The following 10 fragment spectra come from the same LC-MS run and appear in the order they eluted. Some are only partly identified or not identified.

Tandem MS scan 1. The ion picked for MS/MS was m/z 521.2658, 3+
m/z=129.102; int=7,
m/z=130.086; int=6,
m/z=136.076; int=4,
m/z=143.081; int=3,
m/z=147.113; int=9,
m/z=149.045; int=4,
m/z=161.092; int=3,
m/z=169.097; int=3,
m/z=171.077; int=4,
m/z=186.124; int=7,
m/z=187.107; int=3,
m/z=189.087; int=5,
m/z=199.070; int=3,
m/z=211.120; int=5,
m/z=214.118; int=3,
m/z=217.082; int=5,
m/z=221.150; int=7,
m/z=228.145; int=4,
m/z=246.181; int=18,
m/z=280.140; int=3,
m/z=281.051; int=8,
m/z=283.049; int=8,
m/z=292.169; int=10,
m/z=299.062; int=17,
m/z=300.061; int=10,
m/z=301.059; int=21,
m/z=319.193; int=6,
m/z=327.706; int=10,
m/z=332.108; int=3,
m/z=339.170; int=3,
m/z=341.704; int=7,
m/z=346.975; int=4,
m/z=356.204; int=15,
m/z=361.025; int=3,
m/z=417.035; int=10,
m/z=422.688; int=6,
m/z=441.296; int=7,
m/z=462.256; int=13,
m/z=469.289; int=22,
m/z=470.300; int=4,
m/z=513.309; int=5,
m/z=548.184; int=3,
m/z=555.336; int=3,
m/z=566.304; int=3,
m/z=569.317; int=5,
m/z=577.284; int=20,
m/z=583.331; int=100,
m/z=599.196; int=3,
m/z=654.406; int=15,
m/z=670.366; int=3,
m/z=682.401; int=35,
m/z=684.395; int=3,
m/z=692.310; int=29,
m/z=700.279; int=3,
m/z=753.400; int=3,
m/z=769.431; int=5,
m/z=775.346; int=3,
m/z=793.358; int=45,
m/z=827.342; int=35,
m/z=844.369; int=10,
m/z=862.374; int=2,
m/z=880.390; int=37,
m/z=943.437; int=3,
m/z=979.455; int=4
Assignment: ARQINVSTDDSEVK
Confidence in the match: very high
Peak assignments:
* 129.102 = y1-18
* 130.086 = y1-17
* 147.113 = y1
* 161.092 = int(ST-28)
* 169.097 = int(VS-18)
* 171.077 = int(ST-18)
* 186.124 = int(NV-28)
* 187.107 = int(VS)
* 189.087 = int(ST)
* 199.070 = int(TD-18)
* 211.120 = b2-17
* 214.118 = int(NV)
* 217.082 = int(TD)
* 228.145 = b2
* 246.181 = y2
* 280.140 = y5-18^2
* 292.169 = b5^2
* 332.108 = int(TDD)
* 341.704 = b6^2
* 356.204 = b3
* 441.296 = a4
* 462.256 = y4
* 469.289 = b4
* 555.336 = a5
* 566.304 = b5-17
* 577.284 = y5
* 583.331 = b5
* 654.406 = a6
* 682.401 = b6
* 692.310 = y6
* 769.431 = b7
* 775.346 = y7-18
* 793.358 = y7
* 862.374 = y8-18
* 880.390 = y8
* 979.455 = y9

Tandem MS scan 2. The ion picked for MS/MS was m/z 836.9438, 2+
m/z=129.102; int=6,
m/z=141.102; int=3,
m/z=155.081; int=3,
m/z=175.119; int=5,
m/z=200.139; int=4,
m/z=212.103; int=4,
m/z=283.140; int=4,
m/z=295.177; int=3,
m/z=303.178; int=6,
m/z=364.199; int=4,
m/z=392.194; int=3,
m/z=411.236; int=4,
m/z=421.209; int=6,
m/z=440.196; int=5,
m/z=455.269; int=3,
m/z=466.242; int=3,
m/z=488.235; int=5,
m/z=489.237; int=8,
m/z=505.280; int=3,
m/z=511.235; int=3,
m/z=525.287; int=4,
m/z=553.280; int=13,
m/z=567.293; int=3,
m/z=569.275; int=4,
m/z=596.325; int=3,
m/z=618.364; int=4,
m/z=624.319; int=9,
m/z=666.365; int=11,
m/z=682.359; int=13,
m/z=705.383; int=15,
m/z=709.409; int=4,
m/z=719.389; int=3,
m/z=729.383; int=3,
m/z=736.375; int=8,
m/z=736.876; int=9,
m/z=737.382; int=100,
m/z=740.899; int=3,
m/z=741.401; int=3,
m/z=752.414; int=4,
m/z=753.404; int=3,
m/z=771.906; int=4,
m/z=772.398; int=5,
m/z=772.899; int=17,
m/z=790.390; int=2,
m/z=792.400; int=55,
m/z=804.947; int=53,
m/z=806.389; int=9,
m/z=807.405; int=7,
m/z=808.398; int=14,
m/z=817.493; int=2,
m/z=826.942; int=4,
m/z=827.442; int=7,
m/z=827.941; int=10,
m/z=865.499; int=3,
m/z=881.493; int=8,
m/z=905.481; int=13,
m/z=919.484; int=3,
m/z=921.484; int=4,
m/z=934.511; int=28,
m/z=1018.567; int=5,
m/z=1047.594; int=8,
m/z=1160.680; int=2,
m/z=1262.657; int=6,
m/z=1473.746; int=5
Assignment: KAPGGPM[Oxidation]LLPQTYGAR
Confidence in the match: very high
Peak assignments:
* 155.081 = int(PG)
* 175.119 = y1
* 200.139 = b2
* 212.103 = int(PGG)
* 283.140 = int(APGG)
* 303.178 = y3
* 411.236 = b5
* 466.242 = y4
* 567.293 = y5
* 569.275 = int(PGGPM[Oxidation]L)
* 705.383 = y14-64^2
* 737.382 = y14^2
* 740.899 = y15-64^2
* 741.401 = y15-64^2 M+1
* 772.899 = y15^2
* 792.400 = y7
* 804.947 = parent-64^2
* 817.493 = b9-64
* 827.941 = parent-18^2
* 881.493 = b9
* 905.481 = y8
* 1018.567 = y9
* 1262.657 = y11
* 1473.746 = y14

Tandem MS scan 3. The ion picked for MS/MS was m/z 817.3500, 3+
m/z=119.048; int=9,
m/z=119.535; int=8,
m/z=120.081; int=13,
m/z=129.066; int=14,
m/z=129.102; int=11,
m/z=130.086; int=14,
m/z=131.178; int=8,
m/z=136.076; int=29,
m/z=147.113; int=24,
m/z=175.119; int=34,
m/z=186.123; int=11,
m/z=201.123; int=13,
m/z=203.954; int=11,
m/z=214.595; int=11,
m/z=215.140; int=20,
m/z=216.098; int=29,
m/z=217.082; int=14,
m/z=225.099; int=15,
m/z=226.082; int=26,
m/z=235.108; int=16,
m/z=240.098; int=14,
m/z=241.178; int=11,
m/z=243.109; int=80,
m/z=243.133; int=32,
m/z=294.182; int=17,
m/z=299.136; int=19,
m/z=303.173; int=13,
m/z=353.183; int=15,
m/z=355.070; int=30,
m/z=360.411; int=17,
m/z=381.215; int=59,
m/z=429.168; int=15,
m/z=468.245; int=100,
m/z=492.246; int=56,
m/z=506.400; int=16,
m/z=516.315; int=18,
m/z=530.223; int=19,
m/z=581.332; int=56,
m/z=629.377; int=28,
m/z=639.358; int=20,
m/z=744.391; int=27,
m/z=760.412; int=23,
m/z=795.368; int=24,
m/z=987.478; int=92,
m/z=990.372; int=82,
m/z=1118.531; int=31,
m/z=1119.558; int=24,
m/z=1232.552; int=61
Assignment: NQDATEDTDVQNMNEYLSSFK with an M+1 precursor
Confidence in the match: low
Next best: NQDATEDTDVQ[Deamidated]NMNEYLSSFK (very low); NQDATEDTDVQN[Deamidated]MNEYLSSFK (very low)
Peak assignments for the first candidate:
* 120.081 = imm F
* 129.102 = y1-18
* 130.086 = y1-17
* 136.076 = imm Y
* 147.113 = y1
* 201.123 = int(LS)
* 217.082 = int(DT)
* 225.099 = b2-18
* 226.082 = b2-17
* 235.108 = int(SF)
* 243.109 = b2
* 294.182 = y2
* 381.215 = y3
* 429.168 = b4
* 468.245 = y4
* 530.223 = b5
* 581.332 = y5
* 744.391 = y6
* 987.478 = y8
* 990.372 = b9
* 1118.531 = y9
* 1232.552 = y10

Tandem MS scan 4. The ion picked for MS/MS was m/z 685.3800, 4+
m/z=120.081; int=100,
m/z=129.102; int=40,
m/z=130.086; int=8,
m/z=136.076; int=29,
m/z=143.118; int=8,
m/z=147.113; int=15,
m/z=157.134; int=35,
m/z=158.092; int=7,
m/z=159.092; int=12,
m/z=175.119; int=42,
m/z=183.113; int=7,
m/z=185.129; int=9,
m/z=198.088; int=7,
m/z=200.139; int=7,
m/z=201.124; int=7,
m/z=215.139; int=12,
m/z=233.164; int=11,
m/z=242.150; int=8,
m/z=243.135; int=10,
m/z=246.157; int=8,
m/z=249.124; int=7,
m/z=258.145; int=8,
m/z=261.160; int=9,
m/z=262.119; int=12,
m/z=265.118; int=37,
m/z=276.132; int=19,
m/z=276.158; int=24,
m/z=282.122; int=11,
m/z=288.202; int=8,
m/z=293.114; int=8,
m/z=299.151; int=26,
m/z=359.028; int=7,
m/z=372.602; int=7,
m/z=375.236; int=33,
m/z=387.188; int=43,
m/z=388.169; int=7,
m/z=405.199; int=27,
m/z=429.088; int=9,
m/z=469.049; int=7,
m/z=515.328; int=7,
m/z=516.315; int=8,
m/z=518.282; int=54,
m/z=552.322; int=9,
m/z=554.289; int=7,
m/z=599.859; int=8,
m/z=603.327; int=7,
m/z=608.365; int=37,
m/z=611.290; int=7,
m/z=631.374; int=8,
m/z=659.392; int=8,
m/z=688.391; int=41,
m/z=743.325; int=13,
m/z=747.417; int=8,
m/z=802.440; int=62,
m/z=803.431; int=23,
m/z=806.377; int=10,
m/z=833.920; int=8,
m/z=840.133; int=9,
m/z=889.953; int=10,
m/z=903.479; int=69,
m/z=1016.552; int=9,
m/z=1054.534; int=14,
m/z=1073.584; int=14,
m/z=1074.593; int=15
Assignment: AIKGPHLANSILFQSSGLTNGIIEEK with an M+1 precursor
Confidence in the match: high
Peak assignments:
* 120.081 = imm F
* 129.102 = y1-18
* 130.086 = y1-17
* 147.113 = y1
* 157.134 = a2
* 183.113 = int(SI-18)
* 185.129 = b2
* 201.124 = int(SI)
* 215.139 = int(LT)
* 233.164 = int(LF-28)
* 243.135 = int(IE)
* 258.145 = y2-18
* 261.160 = int(LF)
* 276.132 = int(FQ)
* 276.158 = y2
* 387.188 = y3-18
* 388.169 = y3-17
* 405.199 = y3
* 518.282 = y4
* 599.859 = b12-17^2
* 608.365 = b12^2
* 631.374 = y5
* 688.391 = y6
* 802.440 = y7
* 903.479 = y8
* 1016.552 = y9
* 1073.584 = y10
* 1074.593 = y10 M+1

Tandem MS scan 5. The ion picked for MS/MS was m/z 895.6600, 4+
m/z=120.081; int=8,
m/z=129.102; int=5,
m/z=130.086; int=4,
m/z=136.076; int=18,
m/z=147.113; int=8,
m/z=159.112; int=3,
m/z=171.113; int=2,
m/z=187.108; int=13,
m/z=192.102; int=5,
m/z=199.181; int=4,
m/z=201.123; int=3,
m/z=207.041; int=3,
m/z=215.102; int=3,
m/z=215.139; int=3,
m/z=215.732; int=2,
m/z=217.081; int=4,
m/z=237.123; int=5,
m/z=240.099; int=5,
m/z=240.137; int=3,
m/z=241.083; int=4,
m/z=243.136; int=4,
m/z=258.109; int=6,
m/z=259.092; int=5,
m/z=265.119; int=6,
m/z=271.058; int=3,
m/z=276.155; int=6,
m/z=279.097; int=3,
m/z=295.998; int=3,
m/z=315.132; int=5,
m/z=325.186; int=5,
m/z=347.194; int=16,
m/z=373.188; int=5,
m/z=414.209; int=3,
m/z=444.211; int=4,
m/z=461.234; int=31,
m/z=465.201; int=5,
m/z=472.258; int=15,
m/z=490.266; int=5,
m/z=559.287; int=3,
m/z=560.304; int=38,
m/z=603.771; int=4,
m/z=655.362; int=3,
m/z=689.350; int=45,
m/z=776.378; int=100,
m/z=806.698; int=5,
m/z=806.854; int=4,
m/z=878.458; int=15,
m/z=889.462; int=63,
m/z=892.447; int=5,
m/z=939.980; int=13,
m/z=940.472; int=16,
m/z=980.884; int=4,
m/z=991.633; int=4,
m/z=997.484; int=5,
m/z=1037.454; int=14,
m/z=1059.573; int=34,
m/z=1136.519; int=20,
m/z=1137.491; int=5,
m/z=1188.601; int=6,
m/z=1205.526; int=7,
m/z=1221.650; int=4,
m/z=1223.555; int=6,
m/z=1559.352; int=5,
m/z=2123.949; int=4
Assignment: YTEEGKDVDVSVYDFEEEQQEGLLSEVNAEK with an M+1 precursor
Confidence in the match: high
Peak assignments:
* 120.081 = imm F
* 129.102 = y1-18
* 130.086 = y1-17
* 136.076 = imm Y
* 147.113 = y1
* 159.112 = int(VS-28)
* 171.113 = int(GL)
* 187.108 = int(VS)
* 201.123 = int(LS)
* 215.102 = int(DV)
* 217.081 = int(SE)
* 237.123 = a2
* 240.099 = int(EQ-18)
* 241.083 = int(EE-18)
* 258.109 = int(EQ)
* 259.092 = int(EE)
* 265.119 = b2
* 276.155 = y2
* 279.097 = int(YD)
* 315.132 = int(QEG)
* 347.194 = y3
* 444.211 = y4-17
* 461.234 = y4
* 465.201 = int(SVYD)
* 560.304 = y5
* 603.771 = b11-17^2
* 689.350 = y6
* 776.378 = y7
* 889.462 = y8
* 1037.454 = b9
* 1059.573 = y10
* 1136.519 = b10
* 1188.601 = y11
* 1205.526 = b11-18
* 1223.555 = b11

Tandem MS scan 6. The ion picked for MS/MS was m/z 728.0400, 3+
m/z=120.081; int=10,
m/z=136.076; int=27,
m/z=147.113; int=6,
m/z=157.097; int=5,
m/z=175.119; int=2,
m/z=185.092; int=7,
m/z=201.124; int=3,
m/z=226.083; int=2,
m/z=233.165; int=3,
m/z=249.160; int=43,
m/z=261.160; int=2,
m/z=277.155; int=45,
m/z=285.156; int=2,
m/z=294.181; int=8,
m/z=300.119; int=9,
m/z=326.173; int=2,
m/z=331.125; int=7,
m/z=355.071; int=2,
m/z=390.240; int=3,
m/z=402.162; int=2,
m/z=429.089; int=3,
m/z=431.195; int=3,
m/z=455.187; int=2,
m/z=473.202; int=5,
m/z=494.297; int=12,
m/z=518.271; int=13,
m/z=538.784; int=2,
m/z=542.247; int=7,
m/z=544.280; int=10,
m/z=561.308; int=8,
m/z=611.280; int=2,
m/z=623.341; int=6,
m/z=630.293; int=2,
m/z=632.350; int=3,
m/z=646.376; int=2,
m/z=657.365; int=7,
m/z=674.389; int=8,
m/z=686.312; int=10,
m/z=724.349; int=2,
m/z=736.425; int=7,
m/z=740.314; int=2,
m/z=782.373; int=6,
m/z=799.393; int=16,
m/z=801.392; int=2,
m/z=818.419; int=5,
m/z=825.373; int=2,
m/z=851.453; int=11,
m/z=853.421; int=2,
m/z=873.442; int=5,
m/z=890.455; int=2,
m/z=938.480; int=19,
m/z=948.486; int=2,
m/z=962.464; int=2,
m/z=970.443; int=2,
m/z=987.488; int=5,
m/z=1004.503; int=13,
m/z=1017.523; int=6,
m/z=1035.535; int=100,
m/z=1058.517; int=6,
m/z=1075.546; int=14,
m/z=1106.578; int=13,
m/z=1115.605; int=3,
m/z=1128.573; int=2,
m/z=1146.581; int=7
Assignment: LYIGNLSENAAPSDLESIFK with an M+1 precursor
Confidence in the match: high
Peak assignments:
* 120.081 = imm F
* 136.076 = imm Y
* 147.113 = y1
* 157.097 = int(PS-28)
* 185.092 = int(PS)
* 201.124 = int(LS)
* 233.165 = int(IF-28)
* 249.160 = a2
* 261.160 = int(IF)
* 277.155 = b2
* 285.156 = int(IGN)
* 294.181 = y2
* 300.119 = int(PSD)
* 331.125 = int(SEN)
* 390.240 = b3
* 402.162 = int(SENA)
* 494.297 = y4
* 518.271 = y9^2
* 542.247 = int(PSDLE)
* 544.280 = b5-17
* 561.308 = b5
* 623.341 = y5
* 657.365 = b6-17
* 674.389 = b6
* 736.425 = y6
* 851.453 = y7
* 873.442 = b8-17
* 890.455 = b8
* 938.480 = y8
* 987.488 = b9-17
* 1004.503 = b9
* 1017.523 = y9-18
* 1035.535 = y9
* 1058.517 = b10-17
* 1075.546 = b10
* 1106.578 = y10
* 1128.573 = b11-18
* 1146.581 = b11

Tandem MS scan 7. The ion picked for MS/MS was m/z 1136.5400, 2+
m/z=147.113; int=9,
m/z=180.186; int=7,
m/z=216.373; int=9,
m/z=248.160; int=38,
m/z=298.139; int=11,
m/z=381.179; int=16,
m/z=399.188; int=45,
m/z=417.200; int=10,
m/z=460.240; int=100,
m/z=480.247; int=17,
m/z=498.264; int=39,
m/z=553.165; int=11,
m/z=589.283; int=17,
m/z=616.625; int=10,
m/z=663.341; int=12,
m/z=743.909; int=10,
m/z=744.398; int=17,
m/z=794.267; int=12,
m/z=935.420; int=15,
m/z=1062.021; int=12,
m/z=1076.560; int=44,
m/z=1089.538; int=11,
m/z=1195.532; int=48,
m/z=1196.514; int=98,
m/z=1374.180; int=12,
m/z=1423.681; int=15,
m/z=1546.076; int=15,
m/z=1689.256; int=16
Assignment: DSITVFVSNLPYSMQEPDTK with an M+1 precursor
Confidence in the match: low
Next best: DSITVFVSN[Deamidated]LPYSMQEPDTK (very low); DSITVFVSNLPYSMQ[Deamidated]EPDTK (very low)
Peak assignments for the first candidate:
* 147.113 = y1
* 248.160 = y2
* 298.139 = b3-18
* 399.188 = b4-18
* 417.200 = b4
* 460.240 = y4
* 589.283 = y5
* 663.341 = b6
* 744.398 = b7-18
* 935.420 = y8
* 1076.560 = b10
* 1195.532 = y10

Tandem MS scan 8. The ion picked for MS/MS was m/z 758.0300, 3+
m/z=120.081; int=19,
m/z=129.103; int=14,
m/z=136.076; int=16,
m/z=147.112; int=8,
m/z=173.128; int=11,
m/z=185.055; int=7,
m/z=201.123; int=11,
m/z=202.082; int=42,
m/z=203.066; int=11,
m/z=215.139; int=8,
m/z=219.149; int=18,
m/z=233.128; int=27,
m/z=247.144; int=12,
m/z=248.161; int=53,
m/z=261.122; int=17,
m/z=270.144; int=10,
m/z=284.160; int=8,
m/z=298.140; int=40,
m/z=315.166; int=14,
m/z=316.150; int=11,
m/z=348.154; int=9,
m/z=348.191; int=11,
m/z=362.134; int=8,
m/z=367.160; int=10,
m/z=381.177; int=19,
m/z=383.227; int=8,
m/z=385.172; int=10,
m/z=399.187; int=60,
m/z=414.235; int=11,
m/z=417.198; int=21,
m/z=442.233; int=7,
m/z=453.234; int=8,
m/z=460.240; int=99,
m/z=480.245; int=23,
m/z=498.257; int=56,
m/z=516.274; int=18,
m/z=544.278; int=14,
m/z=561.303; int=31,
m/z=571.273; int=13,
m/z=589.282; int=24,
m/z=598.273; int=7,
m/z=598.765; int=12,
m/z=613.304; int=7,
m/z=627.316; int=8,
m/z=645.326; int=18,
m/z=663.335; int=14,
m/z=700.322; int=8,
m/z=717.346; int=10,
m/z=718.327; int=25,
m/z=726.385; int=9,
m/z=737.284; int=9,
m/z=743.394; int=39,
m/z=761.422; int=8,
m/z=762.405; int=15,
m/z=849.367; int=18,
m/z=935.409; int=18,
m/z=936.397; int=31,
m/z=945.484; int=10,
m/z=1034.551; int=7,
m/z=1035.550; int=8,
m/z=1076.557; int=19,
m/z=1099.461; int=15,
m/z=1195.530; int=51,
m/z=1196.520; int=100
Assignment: DSITVFVSNLPYSMQ[Deamidated]EPDTK
Confidence in the match: very high
Peak assignments:
* 120.081 = imm F
* 129.103 = y1-18
* 136.076 = imm Y
* 147.112 = y1
* 173.128 = int(SI-28)
* 185.055 = b2-18
* 201.123 = int(SI)
* 202.082 = int(SN)
* 203.066 = b2
* 215.139 = int(IT)
* 219.149 = int(VF-28)
* 233.128 = int(PY-28)
* 247.144 = int(VF)
* 248.161 = y2
* 261.122 = int(PY)
* 298.140 = b3-18
* 315.166 = int(SNL)
* 316.150 = b3
* 348.154 = int(PYS)
* 348.191 = int(TVF)
* 399.187 = b4-18
* 414.235 = int(VSNL)
* 417.198 = b4
* 442.233 = y4-18
* 460.240 = y4
* 498.257 = b5-18
* 571.273 = y5-18
* 589.282 = y5
* 598.765 = y10^2
* 645.326 = b6-18
* 663.335 = b6
* 700.322 = y6-18
* 718.327 = y6
* 737.284 = int(PYSMQ[Deamidated]E)
* 762.405 = b7
* 849.367 = y7
* 936.397 = y8
* 1076.557 = b10
* 1099.461 = y9
* 1196.520 = y10

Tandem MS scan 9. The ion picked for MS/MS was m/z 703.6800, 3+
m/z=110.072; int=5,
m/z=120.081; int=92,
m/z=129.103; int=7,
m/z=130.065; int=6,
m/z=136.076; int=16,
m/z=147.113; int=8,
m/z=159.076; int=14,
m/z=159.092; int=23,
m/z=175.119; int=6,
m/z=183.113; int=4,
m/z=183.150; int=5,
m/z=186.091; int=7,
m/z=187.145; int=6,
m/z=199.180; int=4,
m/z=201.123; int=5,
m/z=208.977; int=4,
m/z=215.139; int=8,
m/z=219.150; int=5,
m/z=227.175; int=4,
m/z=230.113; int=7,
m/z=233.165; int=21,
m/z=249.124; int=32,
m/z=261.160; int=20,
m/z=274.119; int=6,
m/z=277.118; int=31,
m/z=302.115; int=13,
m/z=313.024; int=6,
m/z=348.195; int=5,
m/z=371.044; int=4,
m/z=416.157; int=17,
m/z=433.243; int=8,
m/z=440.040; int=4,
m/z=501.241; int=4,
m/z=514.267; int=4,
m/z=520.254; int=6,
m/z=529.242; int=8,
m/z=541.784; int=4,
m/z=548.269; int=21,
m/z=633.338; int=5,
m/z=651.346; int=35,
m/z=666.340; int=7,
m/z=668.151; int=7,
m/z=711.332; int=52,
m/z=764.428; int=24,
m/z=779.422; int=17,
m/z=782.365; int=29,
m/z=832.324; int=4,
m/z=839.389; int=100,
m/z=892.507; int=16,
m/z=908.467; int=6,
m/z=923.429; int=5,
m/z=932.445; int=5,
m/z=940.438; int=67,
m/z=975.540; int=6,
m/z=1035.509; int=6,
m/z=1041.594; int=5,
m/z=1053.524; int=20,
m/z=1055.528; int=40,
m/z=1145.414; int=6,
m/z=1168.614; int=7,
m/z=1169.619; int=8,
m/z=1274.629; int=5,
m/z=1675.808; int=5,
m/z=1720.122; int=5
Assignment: FEPIHGNFLLTGAYDNTAK with an M+1 precursor
Confidence in the match: low
Next best: FEPIHGN[Deamidated]FLLTGAYDNTAK (low)
A deamidated peptide is hard to tell from a heavier isotope of the unmodified one.
Peak assignments for the first candidate:
* 110.072 = imm H
* 120.081 = imm F
* 129.103 = y1-18
* 136.076 = imm Y
* 147.113 = y1
* 159.076 = int(TG)
* 187.145 = int(LT-28)
* 199.180 = int(LL-28)
* 201.123 = y2-17
* 215.139 = int(LT)
* 227.175 = int(LL)
* 230.113 = int(TGA)
* 233.165 = int(FL-28)
* 249.124 = a2
* 261.160 = int(FL)
* 277.118 = b2
* 433.243 = y4
* 548.269 = y5
* 666.340 = int(PIHGNF)
* 711.332 = y6
* 782.365 = y7
* 839.389 = y8
* 940.438 = y9
* 1035.509 = y10-18
* 1053.524 = y10
* 1055.528 = b9
* 1168.614 = b10
* 1169.619 = b10 M+1
* 1675.808 = b15

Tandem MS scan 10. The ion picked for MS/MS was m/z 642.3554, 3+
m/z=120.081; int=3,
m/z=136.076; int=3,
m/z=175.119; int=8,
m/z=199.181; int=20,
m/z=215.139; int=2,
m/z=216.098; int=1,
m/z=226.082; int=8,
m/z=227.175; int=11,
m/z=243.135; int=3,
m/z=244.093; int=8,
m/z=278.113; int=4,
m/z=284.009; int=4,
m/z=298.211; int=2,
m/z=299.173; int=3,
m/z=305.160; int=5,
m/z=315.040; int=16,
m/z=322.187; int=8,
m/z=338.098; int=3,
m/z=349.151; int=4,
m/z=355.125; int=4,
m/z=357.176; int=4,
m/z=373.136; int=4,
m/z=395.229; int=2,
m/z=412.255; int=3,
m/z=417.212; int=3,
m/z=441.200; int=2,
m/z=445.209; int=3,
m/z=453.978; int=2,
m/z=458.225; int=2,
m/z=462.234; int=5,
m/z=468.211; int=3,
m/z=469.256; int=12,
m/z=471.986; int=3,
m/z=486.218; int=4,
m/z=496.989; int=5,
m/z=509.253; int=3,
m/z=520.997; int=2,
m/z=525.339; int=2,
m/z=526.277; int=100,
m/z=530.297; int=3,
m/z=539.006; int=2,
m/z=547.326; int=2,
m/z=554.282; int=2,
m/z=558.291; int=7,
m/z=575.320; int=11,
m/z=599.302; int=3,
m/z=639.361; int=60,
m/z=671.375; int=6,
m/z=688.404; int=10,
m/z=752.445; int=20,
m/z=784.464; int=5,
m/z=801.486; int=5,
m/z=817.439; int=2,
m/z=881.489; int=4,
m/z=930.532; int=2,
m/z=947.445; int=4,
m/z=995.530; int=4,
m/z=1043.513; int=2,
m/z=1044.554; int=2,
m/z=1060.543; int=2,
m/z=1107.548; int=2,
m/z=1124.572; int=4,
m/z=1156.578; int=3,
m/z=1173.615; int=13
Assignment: IIYNALIENELLGFFR
Confidence in the match: very high
Peak assignments:
* 120.081 = imm F
* 136.076 = imm Y
* 175.119 = y1
* 199.181 = a2
* 215.139 = int(IE-28)
* 216.098 = int(EN-28)
* 226.082 = int(EN-18)
* 227.175 = b2
* 243.135 = int(IE)
* 244.093 = int(EN)
* 278.113 = int(YN)
* 298.211 = int(ALI)
* 299.173 = int(NAL)
* 305.160 = y2-17
* 322.187 = y2
* 349.151 = int(YNA)
* 355.125 = int(ENE-18)
* 357.176 = int(IEN)
* 373.136 = int(ENE)
* 412.255 = int(NALI)
* 462.234 = int(IYNA)
* 469.256 = y3
* 486.218 = int(IENE)
* 509.253 = y4-17
* 526.277 = y4
* 547.326 = a5
* 554.282 = y9-17^2
* 558.291 = b5-17
* 575.320 = b5
* 639.361 = y5
* 671.375 = b6-17
* 688.404 = b6
* 752.445 = y6
* 784.464 = b7-17
* 801.486 = b7
* 881.489 = y7
* 930.532 = b8
* 995.530 = y8
* 1107.548 = y9-17
* 1124.572 = y9
* 1156.578 = b10-17
* 1173.615 = b10

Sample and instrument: The sample was obtained from Homo sapiens. Protease for the digest: trypsin. Which fragmentation method? HCD.